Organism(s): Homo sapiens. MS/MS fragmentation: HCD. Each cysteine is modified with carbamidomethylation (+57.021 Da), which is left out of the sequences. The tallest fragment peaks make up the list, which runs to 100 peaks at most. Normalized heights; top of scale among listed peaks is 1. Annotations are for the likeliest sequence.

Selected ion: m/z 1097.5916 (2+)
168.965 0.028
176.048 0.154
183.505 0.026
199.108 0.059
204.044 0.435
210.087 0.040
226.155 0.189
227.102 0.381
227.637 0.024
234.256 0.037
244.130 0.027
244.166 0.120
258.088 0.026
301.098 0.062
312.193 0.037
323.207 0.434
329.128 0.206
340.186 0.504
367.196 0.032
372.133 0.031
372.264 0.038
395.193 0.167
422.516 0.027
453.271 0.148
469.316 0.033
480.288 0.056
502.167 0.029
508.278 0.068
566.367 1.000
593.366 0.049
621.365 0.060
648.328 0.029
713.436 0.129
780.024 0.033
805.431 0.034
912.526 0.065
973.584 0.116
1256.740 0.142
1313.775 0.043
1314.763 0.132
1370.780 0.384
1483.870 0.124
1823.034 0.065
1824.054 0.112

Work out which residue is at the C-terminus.
Lysine [K].

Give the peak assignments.
- 176.048: a1
- 199.108: PE-CO internal
- 204.044: b1
- 226.155: y2-H2O
- 227.102: PE internal
- 244.166: y2
- 301.098: b2
- 323.207: PPK internal
- 340.186: PEL internal
- 372.133: b3
- 372.264: y3
- 395.193: PAPE internal
- 453.271: PELL internal
- 469.316: y4
- 508.278: PAPEL internal
- 566.367: y5
- 621.365: PAPELL internal
- 713.436: y6
- 973.584: y8
- 1256.740: y11
- 1313.775: y12
- 1370.780: y13
- 1483.870: y14
- 1823.034: y17

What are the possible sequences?
(carb)-CPAPELLGGPSVFLFPPKPK
Match probability: 0.99
Competing matches: none close